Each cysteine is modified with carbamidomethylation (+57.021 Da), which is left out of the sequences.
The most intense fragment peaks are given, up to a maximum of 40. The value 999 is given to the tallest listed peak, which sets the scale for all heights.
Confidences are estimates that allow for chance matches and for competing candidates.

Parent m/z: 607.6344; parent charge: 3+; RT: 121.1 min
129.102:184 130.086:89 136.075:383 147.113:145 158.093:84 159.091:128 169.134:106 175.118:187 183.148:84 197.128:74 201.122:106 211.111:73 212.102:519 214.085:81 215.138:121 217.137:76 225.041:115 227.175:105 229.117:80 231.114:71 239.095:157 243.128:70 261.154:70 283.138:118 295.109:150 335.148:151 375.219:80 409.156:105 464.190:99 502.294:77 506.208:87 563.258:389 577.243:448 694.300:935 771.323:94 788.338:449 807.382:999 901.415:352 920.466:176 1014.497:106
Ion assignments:
175.118 y1 +R
335.148 y2 +C
464.190 y3 +E
563.258 y4 +V
694.300 y5 +M
807.382 y6 +I
920.466 y7 +L
295.109 b2 +FM[Oxidation]
409.156 b3 +N
506.208 b4 +P
577.243 b5 +A
788.338 b7 +PN
901.415 b8 +I
1014.497 b9 +L
158.093 y1-NH3
231.114 b2-CH4SO
201.122 int VE-CO
212.102 int NP
227.175 int IL
229.117 int VE
283.138 int NPA
Possible sequences:
* FM[Oxidation]NPAPNILIMVECR [very high, 99%]
Bonds covered: 12 of 14
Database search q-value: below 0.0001
Precursor neutral mass: 1819.881 Da

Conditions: Biological source: Mytilus edulis. Recorded for this sample: material: digestive gland mitochondria; extract: phosphoprotein enrichment; treatment: hypoxia-reoxygenation (10 min anoxia, 15 min reoxygenation). Proteins were subjected to digestion with trypsin. Data acquired on Q Exactive.